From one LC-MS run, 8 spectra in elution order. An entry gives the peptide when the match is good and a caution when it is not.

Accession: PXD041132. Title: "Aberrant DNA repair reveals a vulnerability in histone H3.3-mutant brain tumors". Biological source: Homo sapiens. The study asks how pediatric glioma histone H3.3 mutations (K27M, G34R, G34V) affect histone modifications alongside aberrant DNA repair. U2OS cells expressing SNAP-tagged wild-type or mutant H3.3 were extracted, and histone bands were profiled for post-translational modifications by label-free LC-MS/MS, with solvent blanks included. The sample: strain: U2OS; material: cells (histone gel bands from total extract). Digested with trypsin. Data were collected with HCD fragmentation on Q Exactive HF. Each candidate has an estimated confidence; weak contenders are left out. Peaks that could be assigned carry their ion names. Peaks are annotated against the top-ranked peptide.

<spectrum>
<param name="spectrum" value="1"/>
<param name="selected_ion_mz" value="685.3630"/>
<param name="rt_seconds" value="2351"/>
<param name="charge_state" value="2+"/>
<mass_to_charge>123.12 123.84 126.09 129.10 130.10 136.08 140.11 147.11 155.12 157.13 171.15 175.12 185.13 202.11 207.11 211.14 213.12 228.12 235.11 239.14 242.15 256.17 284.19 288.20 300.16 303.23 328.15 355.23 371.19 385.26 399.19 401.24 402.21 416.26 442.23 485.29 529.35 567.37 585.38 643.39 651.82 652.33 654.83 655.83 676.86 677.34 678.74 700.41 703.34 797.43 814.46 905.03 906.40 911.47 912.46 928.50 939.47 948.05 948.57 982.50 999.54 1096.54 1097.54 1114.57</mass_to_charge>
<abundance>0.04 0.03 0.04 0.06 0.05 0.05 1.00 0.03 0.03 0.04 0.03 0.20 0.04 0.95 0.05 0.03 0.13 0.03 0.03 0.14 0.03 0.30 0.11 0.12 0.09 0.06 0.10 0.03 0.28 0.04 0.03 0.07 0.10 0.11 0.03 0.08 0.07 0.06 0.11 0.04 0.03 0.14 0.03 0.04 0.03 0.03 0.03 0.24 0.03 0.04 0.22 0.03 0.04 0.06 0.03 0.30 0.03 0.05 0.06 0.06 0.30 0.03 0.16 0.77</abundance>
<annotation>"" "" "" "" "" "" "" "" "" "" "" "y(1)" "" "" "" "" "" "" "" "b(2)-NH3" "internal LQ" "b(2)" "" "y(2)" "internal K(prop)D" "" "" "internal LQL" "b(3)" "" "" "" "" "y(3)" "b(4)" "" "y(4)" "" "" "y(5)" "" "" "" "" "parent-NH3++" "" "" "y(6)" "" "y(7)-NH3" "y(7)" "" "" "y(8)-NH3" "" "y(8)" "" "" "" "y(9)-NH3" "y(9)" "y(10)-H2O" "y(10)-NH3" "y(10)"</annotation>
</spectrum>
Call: AK(prop)DANNGNLQLR
Confidence: 90%
Competing matches: none
Calculated monoisotopic mass: 1368.7110 Da
Precursor error: +0.3 ppm
Neutral mass: 1368.711 Da
Order not fixed by the main ion series: A1-K2

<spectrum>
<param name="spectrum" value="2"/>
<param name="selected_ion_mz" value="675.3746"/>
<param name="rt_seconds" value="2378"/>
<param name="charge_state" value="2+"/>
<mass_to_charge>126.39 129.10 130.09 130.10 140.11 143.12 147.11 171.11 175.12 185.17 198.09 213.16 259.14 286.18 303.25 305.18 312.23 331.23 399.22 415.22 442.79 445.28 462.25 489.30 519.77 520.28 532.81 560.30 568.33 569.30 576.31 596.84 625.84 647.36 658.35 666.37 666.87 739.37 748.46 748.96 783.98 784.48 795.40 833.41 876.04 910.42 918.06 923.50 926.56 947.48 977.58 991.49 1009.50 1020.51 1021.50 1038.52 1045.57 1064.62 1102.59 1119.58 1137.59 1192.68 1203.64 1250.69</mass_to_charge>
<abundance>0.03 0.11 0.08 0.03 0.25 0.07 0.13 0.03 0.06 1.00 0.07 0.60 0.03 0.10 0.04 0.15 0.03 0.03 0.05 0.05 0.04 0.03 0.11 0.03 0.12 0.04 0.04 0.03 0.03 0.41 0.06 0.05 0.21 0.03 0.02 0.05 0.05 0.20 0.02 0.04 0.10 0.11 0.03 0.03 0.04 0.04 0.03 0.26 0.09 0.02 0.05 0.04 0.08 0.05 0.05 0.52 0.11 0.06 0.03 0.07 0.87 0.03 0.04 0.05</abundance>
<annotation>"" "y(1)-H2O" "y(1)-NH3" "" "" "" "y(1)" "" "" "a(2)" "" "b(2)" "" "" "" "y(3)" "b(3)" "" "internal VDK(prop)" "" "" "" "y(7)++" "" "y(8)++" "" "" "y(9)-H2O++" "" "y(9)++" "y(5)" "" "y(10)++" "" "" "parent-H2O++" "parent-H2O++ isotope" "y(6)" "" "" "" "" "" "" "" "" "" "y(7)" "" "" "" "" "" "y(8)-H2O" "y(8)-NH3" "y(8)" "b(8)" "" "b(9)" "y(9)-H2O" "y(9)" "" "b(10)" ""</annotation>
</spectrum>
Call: VIVDK(prop)YRDGTK
Confidence: 90%
Competing matches: none
Calculated monoisotopic mass: 1348.7351 Da
Precursor error: -0.3 ppm
Neutral mass: 1348.735 Da
Order not fixed by the main ion series: R7-D8

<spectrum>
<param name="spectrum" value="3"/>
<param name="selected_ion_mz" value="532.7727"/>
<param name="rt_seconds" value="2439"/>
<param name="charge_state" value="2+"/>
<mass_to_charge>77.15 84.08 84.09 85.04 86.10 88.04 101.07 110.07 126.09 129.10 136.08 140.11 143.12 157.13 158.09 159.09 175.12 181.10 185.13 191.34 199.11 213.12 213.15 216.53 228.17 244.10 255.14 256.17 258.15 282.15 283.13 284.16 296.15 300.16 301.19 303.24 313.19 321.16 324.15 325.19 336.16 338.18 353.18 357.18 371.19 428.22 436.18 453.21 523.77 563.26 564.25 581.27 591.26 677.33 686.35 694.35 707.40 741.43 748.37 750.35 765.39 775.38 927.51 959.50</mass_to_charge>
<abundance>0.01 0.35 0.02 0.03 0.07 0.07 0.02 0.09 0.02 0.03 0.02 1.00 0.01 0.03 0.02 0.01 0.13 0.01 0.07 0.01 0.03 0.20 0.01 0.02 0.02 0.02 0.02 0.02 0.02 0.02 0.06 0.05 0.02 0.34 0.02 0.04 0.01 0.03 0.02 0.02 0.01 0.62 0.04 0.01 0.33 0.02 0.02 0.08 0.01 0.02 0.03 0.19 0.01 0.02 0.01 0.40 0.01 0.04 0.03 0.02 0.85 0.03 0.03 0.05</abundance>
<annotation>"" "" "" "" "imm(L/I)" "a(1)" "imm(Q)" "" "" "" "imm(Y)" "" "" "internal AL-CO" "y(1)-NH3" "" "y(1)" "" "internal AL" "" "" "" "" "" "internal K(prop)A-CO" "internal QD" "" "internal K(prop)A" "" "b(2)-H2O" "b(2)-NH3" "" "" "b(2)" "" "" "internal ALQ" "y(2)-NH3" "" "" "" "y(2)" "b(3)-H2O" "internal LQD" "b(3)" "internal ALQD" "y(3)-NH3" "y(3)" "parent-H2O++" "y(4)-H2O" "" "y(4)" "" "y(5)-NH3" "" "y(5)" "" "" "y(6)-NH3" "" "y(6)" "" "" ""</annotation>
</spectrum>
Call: DK(prop)ALQDYR
Confidence: 90%
Competing matches: none
Calculated monoisotopic mass: 1063.5298 Da
Precursor error: +1.0 ppm
Neutral mass: 1063.531 Da
Order not fixed by the main ion series: D1-K2

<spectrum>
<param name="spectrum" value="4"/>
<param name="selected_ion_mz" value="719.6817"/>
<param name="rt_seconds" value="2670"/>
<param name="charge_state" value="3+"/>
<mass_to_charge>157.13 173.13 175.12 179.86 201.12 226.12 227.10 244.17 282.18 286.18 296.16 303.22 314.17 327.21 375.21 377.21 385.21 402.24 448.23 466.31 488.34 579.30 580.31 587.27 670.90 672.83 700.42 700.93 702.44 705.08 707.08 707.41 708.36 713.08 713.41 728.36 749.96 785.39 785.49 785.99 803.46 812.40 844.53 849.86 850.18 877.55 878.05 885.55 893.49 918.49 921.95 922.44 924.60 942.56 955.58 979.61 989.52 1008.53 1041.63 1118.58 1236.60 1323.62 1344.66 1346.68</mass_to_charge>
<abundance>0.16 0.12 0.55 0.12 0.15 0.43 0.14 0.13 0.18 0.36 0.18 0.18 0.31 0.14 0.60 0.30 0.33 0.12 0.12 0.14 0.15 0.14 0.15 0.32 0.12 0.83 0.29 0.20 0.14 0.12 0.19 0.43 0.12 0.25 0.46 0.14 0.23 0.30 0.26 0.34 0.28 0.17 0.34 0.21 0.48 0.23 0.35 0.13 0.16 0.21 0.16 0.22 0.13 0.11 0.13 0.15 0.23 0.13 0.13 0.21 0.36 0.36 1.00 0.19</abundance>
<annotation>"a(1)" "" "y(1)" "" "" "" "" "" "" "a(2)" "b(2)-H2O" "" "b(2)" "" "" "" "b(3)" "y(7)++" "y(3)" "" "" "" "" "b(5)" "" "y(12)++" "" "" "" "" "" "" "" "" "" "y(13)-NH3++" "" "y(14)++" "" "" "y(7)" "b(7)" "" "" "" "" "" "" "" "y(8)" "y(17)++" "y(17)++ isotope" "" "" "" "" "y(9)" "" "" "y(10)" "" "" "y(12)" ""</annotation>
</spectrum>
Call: K(prop)EASDPQPEEADGGLKSWR as its M+1 isotope
Confidence: 70%
Competing matches: none
Neutral mass: 2156.023 Da (M+1 peak)

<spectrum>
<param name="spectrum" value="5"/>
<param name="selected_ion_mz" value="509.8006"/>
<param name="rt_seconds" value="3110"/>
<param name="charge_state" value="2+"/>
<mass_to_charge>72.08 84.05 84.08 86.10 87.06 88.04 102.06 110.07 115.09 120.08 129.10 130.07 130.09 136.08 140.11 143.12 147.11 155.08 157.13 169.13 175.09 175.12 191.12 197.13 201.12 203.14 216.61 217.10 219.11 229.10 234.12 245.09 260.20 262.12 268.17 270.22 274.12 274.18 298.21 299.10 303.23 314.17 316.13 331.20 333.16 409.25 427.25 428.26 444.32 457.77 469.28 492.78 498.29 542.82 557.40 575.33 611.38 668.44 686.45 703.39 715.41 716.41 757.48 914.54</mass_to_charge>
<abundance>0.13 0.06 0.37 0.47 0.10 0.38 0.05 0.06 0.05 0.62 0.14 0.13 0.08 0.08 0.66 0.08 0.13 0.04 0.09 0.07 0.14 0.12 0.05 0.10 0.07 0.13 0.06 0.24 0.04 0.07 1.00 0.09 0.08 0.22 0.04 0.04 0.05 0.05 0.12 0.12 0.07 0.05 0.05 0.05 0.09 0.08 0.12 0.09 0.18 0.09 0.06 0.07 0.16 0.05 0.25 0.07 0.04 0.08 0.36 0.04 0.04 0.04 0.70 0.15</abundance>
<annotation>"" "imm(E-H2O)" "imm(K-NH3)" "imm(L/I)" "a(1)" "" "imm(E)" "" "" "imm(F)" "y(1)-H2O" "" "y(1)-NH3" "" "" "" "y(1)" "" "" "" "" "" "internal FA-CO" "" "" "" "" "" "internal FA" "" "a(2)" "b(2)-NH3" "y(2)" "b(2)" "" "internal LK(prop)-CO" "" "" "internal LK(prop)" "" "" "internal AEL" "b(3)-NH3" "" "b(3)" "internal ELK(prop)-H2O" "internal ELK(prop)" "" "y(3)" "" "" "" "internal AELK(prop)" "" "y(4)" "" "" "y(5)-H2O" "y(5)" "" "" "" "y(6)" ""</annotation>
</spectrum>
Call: NFAELK(prop)IK
Confidence: 90%
Competing matches: none
Calculated monoisotopic mass: 1017.5859 Da
Precursor error: +0.8 ppm
Neutral mass: 1017.587 Da
Order not fixed by the main ion series: N1-F2

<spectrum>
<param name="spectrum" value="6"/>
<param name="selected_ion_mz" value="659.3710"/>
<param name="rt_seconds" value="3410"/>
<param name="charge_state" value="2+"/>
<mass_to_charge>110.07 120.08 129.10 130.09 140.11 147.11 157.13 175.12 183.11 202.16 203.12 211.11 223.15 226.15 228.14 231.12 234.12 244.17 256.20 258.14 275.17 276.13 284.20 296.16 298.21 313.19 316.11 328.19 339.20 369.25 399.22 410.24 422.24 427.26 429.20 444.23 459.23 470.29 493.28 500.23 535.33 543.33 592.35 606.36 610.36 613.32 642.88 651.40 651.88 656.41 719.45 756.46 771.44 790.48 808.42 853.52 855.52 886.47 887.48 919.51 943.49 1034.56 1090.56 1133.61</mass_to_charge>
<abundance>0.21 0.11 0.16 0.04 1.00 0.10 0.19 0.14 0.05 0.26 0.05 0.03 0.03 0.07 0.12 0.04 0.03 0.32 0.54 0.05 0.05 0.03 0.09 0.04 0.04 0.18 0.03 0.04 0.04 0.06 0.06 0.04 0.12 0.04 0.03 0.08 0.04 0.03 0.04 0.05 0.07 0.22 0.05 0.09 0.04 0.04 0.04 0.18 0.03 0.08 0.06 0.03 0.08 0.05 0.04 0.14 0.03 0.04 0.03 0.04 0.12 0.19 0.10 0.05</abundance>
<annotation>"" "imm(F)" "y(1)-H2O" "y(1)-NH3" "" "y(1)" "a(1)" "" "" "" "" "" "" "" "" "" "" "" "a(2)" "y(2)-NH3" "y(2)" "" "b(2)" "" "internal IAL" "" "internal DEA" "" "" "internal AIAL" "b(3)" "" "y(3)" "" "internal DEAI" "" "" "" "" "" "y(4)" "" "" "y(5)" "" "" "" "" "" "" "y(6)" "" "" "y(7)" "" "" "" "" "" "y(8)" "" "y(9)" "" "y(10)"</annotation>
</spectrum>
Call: K(prop)VDEAIALFQK
Confidence: 90%
Competing matches: none
Calculated monoisotopic mass: 1316.7340 Da
Precursor error: -5.0 ppm
Neutral mass: 1316.727 Da
Order not fixed by the main ion series: none

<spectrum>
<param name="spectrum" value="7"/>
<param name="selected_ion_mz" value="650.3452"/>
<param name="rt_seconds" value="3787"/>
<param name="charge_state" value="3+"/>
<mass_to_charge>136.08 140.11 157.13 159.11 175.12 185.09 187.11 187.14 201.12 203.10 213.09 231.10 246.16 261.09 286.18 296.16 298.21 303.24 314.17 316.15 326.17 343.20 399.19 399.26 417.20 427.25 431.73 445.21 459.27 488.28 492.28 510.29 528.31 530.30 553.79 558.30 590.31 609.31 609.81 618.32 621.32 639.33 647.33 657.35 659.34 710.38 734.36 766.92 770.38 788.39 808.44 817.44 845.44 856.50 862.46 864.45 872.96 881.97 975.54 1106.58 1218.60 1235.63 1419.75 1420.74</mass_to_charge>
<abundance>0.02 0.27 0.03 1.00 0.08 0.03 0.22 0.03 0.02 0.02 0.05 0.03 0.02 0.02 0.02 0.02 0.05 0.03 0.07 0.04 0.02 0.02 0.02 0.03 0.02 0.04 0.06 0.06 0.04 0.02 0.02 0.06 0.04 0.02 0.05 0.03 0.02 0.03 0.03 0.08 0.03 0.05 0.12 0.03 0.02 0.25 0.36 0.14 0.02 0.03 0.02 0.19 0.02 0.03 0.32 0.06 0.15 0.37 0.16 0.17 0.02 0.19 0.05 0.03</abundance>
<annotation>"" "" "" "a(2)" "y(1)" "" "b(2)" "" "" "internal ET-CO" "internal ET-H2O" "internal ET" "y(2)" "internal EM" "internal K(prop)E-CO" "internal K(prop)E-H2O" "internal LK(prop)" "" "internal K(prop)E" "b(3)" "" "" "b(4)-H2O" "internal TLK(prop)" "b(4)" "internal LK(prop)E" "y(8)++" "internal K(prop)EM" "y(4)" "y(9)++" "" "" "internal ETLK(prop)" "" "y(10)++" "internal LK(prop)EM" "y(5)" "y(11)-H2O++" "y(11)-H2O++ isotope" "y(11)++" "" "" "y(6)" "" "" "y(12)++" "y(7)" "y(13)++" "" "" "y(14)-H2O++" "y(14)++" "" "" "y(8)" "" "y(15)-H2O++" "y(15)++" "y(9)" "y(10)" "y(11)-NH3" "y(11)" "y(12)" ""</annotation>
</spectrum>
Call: SVETLK(prop)EMIKSGMNVAR
Confidence: 90%
Competing matches: none
Calculated monoisotopic mass: 1948.0122 Da
Precursor error: +0.8 ppm
Neutral mass: 1948.014 Da
Order not fixed by the main ion series: S1-V2, N14-V15

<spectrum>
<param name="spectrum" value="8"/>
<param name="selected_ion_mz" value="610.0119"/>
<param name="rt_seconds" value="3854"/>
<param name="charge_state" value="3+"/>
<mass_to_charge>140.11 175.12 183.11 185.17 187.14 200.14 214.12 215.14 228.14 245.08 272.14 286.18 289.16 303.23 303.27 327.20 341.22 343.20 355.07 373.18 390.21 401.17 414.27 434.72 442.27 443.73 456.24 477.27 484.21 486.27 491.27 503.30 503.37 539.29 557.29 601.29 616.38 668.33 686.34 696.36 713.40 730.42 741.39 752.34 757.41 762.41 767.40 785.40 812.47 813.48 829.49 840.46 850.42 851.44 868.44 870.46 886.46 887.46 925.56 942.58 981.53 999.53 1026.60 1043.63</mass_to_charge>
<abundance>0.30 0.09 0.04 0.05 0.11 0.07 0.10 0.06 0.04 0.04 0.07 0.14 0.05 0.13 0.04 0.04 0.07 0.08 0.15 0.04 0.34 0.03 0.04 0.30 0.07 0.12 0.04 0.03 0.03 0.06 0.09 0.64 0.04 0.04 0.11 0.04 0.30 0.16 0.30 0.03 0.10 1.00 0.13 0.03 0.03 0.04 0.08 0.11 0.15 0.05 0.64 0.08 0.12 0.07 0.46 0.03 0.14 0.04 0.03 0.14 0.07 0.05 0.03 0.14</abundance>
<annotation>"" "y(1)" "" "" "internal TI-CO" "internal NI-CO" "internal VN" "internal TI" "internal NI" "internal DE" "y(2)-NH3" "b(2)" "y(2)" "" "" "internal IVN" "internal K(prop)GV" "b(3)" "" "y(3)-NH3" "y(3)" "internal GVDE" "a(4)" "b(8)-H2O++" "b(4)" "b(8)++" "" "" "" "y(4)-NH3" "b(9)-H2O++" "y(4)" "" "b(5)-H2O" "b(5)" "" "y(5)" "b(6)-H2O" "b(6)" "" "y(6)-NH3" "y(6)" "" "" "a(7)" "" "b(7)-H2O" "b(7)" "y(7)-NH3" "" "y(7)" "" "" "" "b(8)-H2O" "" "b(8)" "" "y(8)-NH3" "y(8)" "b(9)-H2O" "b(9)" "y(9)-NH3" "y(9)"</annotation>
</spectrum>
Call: TK(prop)GVDEVTIVNILTNR
Confidence: 85%
Competing matches: none
Calculated monoisotopic mass: 1827.0102 Da
Precursor error: +2.0 ppm
Neutral mass: 1827.014 Da
Order not fixed by the main ion series: T1-K2